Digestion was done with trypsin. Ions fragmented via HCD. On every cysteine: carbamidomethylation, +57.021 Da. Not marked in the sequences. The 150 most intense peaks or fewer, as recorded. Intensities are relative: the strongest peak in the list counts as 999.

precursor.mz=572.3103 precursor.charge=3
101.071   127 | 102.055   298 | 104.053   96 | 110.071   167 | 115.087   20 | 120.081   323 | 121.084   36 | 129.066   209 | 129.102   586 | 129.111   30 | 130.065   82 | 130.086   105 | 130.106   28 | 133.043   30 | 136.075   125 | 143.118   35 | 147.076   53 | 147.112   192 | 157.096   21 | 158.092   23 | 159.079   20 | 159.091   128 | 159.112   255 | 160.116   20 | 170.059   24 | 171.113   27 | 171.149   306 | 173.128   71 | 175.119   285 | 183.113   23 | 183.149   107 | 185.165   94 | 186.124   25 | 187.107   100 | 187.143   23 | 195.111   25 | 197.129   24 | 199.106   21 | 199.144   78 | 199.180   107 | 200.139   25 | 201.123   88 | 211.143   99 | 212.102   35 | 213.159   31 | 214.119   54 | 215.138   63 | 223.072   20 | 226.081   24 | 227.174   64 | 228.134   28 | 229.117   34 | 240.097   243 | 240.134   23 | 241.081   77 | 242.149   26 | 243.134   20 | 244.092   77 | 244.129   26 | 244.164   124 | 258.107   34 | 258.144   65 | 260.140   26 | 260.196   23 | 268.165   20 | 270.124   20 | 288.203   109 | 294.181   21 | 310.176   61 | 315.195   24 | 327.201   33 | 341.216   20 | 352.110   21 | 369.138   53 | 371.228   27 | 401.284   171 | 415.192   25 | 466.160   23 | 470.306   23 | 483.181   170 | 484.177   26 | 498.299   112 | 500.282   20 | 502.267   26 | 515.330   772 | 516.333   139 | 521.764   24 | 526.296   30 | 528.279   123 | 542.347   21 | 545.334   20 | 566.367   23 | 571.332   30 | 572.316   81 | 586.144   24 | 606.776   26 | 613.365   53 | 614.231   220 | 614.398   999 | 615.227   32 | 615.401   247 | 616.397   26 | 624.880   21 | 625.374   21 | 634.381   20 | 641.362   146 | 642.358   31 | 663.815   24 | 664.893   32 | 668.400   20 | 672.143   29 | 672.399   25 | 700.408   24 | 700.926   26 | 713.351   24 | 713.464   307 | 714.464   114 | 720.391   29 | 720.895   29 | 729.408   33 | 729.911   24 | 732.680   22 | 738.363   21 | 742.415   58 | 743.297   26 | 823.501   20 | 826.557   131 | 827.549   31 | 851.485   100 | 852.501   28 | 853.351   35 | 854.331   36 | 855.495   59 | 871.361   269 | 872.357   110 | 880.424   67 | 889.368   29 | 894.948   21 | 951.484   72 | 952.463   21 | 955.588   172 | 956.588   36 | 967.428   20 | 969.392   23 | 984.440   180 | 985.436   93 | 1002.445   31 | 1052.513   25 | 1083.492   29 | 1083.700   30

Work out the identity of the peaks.
101.071 is imm Q, 102.055 is a1, 104.053 is imm M, 158.092 is y1-NH3, 171.149 is internal VV-CO, 175.119 is y1, 185.165 is internal LV-CO, 186.124 is internal VN-CO, 199.144 is internal VV, 199.180 is internal LL-CO, 200.139 is internal NL-CO, 213.159 is internal LV, 214.119 is internal VN, 215.138 is internal EL-CO, 226.081 is internal EN-H2O, 227.174 is internal LL, 228.134 is internal NL, 240.097 is b2-H2O, 240.134 is internal KE-H2O, 241.081 is b2-NH3, 243.134 is internal EL, 244.092 is internal EN, 258.107 is b2, 258.144 is internal KE, 260.140 is internal MK, 288.203 is y2, 327.201 is internal VNL, 341.216 is internal NLL, 369.138 is b3-H2O, 371.228 is internal KEL, 401.284 is y3, 483.181 is b4-H2O, 498.299 is y4-NH3, 502.267 is internal MKEL, 515.330 is y4, 516.333 is y4 iso1, 542.347 is y9++, 614.231 is b5-H2O, 614.398 is y5, 615.401 is y5 iso1, 664.893 is y11++, 713.464 is y6, 714.464 is y6 iso1, 720.895 is y12-NH3++, 729.408 is y12++, 729.911 is y12++ iso1, 743.297 is b6-NH3, 826.557 is y7, 871.361 is b7-H2O, 872.357 is b7-H2O iso1, 889.368 is b7, 955.588 is y8, 956.588 is y8 iso1, 984.440 is b8-H2O, 985.436 is b8-H2O iso1, 1002.445 is b8, 1083.700 is y9

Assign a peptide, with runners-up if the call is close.
EQENMKELVVNLLR [99%]

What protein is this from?
Coiled-coil domain-containing protein 146 (CCDC146, Q8IYE0), residues 447 to 460.

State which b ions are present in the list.
b2, b7 and b8.

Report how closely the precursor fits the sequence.
That is an error of +0.4 ppm, since the calculated m/z is 572.3101.

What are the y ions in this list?
y1, y2, y3, y4, y5, y6, y7, y8, y9, y11 and y12.